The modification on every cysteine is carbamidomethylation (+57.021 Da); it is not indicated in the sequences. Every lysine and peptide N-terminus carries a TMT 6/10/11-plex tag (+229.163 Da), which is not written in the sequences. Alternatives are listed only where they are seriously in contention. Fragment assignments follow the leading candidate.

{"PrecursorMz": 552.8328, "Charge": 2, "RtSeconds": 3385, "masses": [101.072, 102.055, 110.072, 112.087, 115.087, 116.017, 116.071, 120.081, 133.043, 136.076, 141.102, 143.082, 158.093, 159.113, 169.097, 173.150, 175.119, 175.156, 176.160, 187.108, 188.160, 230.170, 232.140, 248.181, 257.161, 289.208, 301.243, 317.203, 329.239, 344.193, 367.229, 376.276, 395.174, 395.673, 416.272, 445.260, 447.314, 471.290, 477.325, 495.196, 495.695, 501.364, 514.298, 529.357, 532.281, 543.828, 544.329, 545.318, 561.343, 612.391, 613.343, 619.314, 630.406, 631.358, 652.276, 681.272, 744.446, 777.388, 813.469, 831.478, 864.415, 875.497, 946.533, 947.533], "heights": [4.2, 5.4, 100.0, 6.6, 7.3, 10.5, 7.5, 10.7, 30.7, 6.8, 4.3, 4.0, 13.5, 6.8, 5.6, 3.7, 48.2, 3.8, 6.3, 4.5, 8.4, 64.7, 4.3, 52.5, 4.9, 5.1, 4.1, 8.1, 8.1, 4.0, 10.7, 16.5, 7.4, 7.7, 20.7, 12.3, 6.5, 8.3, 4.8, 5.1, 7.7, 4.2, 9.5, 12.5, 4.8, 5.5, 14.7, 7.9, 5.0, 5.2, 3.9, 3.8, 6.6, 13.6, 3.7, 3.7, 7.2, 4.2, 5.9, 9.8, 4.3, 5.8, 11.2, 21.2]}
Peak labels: y1 = 175.119 | b1 = 317.203 | b2 = 445.260 | b3 = 544.329 | b4 = 631.358 | b5 = 744.446 | b6 = 831.478 | y1-NH3 = 158.093 | y2-NH3 = 257.161 | y3-NH3 = 344.193 | b6-H2O = 813.469 | a1 = 289.208 | precursor-H2O++ = 543.828 | immonium Q = 101.072 | immonium R-NH3 = 112.087 | whole tag = 230.170
Proposed sequence: SQVSLSVR, 99%
Modifications: only the fixed ones
Elemental formula: C44[13C]4H86N13[15N]O15
Monoisotopic mass: 1103.6502 Da
Intensity explained: 31%
Backbone bonds with an ion: 7 of 7
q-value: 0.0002
Species: Bos taurus
Observed mass: 1103.651 Da

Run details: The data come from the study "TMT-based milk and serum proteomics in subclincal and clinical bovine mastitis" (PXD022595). Sample origin: Bos taurus. BCA protein assay; 35 µg protein reduced (DTT), alkylated (IAA), acetone-precipitated, trypsin-digested; TMT sixplex labelling with pooled internal standard; DDA LC-MS/MS on Q Exactive. Proteins were cut into peptides with trypsin. For these measurements the instrument was Q Exactive.